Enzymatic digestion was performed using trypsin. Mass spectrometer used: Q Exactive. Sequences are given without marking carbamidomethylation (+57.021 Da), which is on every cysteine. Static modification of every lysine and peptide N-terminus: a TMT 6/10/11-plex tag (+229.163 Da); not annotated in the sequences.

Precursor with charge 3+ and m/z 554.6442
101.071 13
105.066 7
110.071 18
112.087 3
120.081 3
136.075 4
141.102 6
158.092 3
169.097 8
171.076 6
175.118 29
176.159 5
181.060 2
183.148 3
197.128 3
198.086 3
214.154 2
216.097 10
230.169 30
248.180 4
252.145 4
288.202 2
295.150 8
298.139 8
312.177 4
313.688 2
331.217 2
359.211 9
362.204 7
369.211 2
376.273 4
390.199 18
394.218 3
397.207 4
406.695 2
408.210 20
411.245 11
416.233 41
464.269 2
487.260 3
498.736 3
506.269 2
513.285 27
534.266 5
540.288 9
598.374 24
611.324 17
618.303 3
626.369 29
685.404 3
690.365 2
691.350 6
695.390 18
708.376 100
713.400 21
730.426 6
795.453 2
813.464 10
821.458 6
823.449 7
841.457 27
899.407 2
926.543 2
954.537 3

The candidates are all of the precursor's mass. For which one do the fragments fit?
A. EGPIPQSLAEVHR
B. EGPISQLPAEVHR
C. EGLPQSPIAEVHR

B fits best. The counts of b and y ions that match are 9 for A, 14 for B and 10 for C.

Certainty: secure
Marked peaks: 101.071 imm(Q), 110.071 imm(H), 112.087 imm(R-NH3), 141.102 PA-CO internal, 158.092 y1-NH3, 169.097 PA internal, 175.118 y1, 198.086 SQ-H2O internal, 216.097 SQ internal, 230.169 cleaved tag, 295.150 y2-NH3, 298.139 PAE internal, 312.177 y2, 331.217 a1, 359.211 b1, 394.218 y3-NH3, 397.207 PAEV internal, 411.245 y3, 416.233 b2, 513.285 b3, 534.266 PAEVH internal, 540.288 y4, 598.374 a4, 611.324 y5, 626.369 b4, 685.404 a5, 690.365 y6-H2O, 691.350 y6-NH3, 695.390 b5-H2O, 708.376 y6, 713.400 b5, 813.464 a6, 821.458 y7, 823.449 b6-H2O, 841.457 b6, 926.543 a7, 954.537 b7